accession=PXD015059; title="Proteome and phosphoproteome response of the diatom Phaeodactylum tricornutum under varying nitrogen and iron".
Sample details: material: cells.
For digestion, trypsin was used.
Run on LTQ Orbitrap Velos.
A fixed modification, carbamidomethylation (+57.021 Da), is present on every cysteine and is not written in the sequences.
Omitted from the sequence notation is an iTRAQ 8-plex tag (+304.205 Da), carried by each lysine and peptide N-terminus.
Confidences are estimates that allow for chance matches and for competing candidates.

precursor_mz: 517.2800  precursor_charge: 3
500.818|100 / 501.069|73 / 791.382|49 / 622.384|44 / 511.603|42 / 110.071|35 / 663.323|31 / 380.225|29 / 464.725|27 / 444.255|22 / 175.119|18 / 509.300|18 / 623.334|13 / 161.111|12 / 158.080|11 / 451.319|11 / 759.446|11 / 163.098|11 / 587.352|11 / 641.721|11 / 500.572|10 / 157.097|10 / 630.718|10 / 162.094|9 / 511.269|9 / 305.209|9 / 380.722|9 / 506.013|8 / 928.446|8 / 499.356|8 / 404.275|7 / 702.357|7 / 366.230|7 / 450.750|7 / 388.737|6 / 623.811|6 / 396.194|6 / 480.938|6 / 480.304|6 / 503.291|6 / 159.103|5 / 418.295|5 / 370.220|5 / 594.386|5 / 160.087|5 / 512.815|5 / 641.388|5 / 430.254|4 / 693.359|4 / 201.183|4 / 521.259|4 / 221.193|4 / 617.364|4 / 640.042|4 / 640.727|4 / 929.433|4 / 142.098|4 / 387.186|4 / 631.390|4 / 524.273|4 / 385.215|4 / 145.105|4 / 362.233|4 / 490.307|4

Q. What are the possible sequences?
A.
  GFLHQCTNIR, almost certain, 99%

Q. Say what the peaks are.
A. 110.07: immonium H, 175.12: y1, 362.23: b1, 380.23: b4(2+), 385.22: y3-NH3, 387.19: y6-H2O(2+), 396.19: y6(2+), 444.26: b5(2+), 464.73: y7(2+), 503.29: y4, 509.30: b2, 511.27: p-H2O(3+), 511.60: p-NH3(3+), 521.26: y8(2+), 524.27: b6(2+), 594.39: a3, 622.38: b3, 663.32: y5, 759.45: b4, 791.38: y6, 928.45: y7

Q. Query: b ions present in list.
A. b1, b2, b3, b4, b5 and b6.

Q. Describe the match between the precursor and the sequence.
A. Expected m/z 517.2785; deviation +2.8 ppm.